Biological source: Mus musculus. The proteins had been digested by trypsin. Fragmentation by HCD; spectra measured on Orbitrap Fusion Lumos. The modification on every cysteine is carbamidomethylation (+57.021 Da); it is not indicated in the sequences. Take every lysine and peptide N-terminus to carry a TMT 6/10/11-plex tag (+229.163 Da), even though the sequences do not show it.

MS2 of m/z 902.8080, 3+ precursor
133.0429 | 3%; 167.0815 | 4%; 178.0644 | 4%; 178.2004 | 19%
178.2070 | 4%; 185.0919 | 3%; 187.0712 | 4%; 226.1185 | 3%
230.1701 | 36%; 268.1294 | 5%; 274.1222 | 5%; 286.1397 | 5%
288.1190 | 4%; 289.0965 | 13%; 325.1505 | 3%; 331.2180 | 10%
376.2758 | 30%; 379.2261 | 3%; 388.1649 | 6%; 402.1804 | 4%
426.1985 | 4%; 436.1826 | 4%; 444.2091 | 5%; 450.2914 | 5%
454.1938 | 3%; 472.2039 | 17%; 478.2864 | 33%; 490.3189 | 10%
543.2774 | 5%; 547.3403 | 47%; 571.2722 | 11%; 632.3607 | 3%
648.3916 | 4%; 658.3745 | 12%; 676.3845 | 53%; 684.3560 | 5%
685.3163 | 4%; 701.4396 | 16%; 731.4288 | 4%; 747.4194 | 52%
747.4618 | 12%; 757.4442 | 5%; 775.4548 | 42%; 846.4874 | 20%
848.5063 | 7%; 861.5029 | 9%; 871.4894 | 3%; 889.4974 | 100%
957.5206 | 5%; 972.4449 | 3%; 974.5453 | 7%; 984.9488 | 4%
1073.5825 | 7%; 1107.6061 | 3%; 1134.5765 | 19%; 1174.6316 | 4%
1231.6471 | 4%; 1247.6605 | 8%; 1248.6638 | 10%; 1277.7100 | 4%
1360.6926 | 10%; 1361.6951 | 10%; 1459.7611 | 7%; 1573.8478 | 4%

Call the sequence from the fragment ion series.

Precursor record: m/z 902.8080 | charge 3+ | neutral mass 2705.402 Da.

We read the y series from the C-terminus, starting from water plus a proton (19.018):
y1 376.2758: +357.2580 = K(+229.16)
y2 490.3189: +114.0431 = N
y3 547.3403: +57.0214 = G
y5 747.4194: +200.0791 = maybe A + E; order not shown
y6 846.4874: +99.0680 = V
y7 974.5453: +128.0579 = Q
y8 1134.5765: +160.0312 = C(+57.02)
y9 1247.6605: +113.0840 = L/I
Beyond the last y ion, up to the whole peptide (MH+): 1458.75 = an unassigned stretch

The b-ion series, read from the N-terminus, with a start of 1.007 (one proton):
b1 331.2180: +330.2107 = T with the terminal +229.16
b2 478.2864: +147.0684 = F
b4 676.3845: +198.0981 = maybe P + T; order not shown
b5 775.4548: +99.0703 = V
b6 889.4974: +114.0426 = N
b8 1073.5825: +184.0851 = maybe P + S; order not shown
b9 1174.6316: +101.0491 = T
b10 1231.6471: +57.0155 = G
b11 1360.6926: +129.0455 = E
b12 1459.7611: +99.0685 = V

From these steps alone: TF{198.0981}VN{184.0851}TGEVLCQV{200.0791}GNK. Each L may be isoleucine.

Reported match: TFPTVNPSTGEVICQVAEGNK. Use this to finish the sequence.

198.0981: PT, 198.100 by calculation
184.0851: PS, 184.085 by calculation
200.0791: AE, 200.080 by calculation
Whole peptide: calculated 2705.410 Da, measured 2705.402.

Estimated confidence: 0.99
Annotated peaks:
376.2758 y1
490.3189 y2
547.3403 y3
747.4194 y5
846.4874 y6
974.5453 y7
1134.5765 y8
1247.6605 y9
331.2180 b1
478.2864 b2
676.3845 b4
775.4548 b5
889.4974 b6
1073.5825 b8
1174.6316 b9
1231.6471 b10
1360.6926 b11
1459.7611 b12
957.5206 y7-NH3
658.3745 b4-H2O
757.4442 b5-H2O
871.4894 b6-H2O
450.2914 a2
648.3916 a4
747.4618 a5
861.5029 a6
167.0815 internal PS-H2O
185.0919 internal PS
187.0712 internal GE
268.1294 internal PST-H2O
274.1222 internal IC
286.1397 internal PST
288.1190 internal TGE
289.0965 internal CQ
388.1649 internal CQV
402.1804 internal ICQ
472.2039 internal PSTGE
571.2722 internal PSTGEV
133.0429 immonium C(cam)
230.1701 whole tag
1248.6638 y9 isotope
1361.6951 b11 isotope